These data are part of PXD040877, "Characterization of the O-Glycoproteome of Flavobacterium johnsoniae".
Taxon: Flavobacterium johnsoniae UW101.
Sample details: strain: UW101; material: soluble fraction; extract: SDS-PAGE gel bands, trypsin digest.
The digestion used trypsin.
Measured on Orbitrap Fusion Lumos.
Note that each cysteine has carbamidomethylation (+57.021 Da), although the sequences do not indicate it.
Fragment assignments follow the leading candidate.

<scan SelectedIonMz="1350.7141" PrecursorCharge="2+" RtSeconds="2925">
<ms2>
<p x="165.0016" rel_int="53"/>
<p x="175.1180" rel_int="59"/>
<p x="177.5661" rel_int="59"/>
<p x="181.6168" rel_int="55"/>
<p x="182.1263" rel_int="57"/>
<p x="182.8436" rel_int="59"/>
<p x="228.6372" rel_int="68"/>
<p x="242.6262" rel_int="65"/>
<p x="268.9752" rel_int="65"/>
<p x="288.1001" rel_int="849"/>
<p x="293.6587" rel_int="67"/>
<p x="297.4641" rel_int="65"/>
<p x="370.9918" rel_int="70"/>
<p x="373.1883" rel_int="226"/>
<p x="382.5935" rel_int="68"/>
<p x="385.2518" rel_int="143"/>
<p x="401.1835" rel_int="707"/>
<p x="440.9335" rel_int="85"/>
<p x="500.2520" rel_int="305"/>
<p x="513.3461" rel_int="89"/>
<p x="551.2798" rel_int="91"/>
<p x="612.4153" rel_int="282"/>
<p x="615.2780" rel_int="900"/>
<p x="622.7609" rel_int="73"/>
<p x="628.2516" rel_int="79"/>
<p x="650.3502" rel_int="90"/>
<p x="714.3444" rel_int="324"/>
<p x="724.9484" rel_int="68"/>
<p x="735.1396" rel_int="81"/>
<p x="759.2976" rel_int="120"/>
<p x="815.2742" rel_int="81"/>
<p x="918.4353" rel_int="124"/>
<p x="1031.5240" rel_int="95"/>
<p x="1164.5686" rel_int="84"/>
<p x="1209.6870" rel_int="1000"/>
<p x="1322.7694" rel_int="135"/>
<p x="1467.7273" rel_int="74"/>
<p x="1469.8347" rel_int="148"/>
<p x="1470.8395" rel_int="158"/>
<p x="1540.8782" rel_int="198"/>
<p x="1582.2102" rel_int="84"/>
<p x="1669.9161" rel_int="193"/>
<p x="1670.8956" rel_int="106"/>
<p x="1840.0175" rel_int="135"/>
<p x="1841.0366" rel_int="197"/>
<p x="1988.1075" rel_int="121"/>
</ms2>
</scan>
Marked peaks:
* 175.1180 = y1
* 385.2518 = y3
* 513.3461 = y4
* 612.4153 = y5
* 1209.6870 = y11
* 1322.7694 = y12
* 1469.8347 = y13
* 1540.8782 = y14
* 1669.9161 = y15
* 1840.0175 = y17
* 288.1001 = b3
* 401.1835 = b4
* 500.2520 = b5
* 615.2780 = b6
* 714.3444 = b7
* 918.4353 = b9
* 1031.5240 = b10
* 373.1883 = a4
* 1470.8395 = y13 M+1
Call: [Acetyl]-GGMIVDVFGIEAFLPGSQIDVKPIR
Confidence: probable, 90%
Modified residues: acetylation on the N-terminus; Molecular formula: C124H198N30O35S; Calculated mass: 2699.4357 Da; Intensity explained: 74%; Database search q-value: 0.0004; Taxon: Flavobacterium johnsoniae; Measured neutral mass: 2699.414 Da